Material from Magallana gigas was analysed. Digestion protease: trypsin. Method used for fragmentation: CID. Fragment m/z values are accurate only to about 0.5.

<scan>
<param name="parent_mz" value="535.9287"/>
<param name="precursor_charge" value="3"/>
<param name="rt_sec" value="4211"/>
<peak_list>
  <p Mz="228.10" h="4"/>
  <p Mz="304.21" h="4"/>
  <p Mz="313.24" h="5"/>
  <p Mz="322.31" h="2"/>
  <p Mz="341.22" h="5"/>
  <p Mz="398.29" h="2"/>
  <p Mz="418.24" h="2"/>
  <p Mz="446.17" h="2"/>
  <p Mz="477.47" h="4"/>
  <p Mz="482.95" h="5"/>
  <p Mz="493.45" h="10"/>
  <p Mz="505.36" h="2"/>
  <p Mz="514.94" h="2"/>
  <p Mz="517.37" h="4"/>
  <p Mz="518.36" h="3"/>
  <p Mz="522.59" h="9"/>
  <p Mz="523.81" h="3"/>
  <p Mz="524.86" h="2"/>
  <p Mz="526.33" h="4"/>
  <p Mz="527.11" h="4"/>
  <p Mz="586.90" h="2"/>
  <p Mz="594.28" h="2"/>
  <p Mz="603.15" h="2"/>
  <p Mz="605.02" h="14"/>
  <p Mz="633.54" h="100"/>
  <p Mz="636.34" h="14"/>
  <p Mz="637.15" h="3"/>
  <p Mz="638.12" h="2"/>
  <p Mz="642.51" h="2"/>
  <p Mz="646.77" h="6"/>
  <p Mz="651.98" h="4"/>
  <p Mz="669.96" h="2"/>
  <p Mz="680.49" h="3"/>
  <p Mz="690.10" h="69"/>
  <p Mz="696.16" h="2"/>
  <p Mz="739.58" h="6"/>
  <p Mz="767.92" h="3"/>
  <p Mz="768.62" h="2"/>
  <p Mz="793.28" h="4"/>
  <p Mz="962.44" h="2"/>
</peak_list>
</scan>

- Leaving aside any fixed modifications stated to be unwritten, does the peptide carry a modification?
  Nope.

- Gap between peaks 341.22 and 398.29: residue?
  Difference 57.07, in line with glycine (G) (residue mass 57.02).

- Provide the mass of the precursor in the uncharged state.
  That works out to 1604.764 Da: (m/z − 1.00728) × 3.

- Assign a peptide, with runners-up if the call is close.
  AGVLGMLEEMRDER [0.99]

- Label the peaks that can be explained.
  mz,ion
633.54,y10^2
690.10,y11^2
605.02,y9^2
493.45,y12^3
739.58,y12^2
341.22,b4
482.95,y7^2
228.10,b3
304.21,y2
651.98,b12^2
767.92,y13^2
594.28,b11^2
642.51,b7
398.29,b5

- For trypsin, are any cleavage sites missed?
  1, after R11.

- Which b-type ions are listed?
  b3, b4, b5, b7, b11 and b12.

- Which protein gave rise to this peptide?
  Myosin heavy chain, striated muscle (CGI_10022093, K1RSS3), residues 824 to 837 (other genes whose proteins hold it: 3).